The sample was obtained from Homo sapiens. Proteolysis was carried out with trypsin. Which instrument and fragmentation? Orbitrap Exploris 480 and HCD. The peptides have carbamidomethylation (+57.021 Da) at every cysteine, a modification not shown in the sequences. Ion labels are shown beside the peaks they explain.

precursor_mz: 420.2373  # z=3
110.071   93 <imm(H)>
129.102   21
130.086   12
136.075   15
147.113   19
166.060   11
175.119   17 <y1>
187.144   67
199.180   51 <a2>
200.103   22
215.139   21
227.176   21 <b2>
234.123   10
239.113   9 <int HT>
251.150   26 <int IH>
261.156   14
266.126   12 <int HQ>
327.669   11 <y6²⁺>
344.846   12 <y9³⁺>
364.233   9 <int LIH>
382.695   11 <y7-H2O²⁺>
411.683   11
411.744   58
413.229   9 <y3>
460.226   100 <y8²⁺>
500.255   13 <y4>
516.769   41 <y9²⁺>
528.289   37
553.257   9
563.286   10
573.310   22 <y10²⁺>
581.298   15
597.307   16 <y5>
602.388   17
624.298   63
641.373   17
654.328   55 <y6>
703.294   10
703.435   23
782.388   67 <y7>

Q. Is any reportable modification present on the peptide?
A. None to report.

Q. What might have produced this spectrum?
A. LLIHQGPSHTR - 99%